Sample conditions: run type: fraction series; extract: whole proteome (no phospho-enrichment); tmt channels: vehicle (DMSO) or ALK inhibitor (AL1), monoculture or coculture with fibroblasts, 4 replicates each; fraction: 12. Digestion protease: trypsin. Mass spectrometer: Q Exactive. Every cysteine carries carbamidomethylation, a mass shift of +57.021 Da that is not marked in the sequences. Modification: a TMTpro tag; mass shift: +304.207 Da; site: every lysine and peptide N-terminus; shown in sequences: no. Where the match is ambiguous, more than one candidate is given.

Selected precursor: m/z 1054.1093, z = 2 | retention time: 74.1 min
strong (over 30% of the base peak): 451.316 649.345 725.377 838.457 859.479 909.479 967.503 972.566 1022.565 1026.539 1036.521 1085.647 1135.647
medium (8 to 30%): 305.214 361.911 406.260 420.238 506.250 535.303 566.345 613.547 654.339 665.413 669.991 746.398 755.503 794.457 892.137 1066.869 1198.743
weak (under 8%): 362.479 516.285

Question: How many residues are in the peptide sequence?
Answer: Residue count: 13.

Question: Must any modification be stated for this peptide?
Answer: No, none.

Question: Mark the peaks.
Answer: {"y1 +K": 451.32, "y2 +D": 566.35, "y3 +V": 665.41, "y4 +E": 794.46, "y5 +D": 909.48, "y6 +I": 1022.57, "y7 +L": 1135.65, "b1 +T": 406.26, "b2 +E": 535.30, "b3 +N": 649.35, "b4 +P": 746.40, "b5 +L": 859.48, "b6 +I": 972.57, "b7 +L": 1085.65, "b8 +I": 1198.74, "tag ion": 305.21}

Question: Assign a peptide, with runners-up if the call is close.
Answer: TENPLILIDEVDK, 99%

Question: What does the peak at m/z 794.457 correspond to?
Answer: mz=794.457; ion=y4; description=the last 4 residues (EVDK), charge 1+

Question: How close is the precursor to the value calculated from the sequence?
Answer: Calc. m/z 1054.1107, error -1.4 ppm.

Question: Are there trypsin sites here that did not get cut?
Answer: It has none.

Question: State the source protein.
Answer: Lon protease homolog, mitochondrial (LONP1, P36776), residues 582 to 594.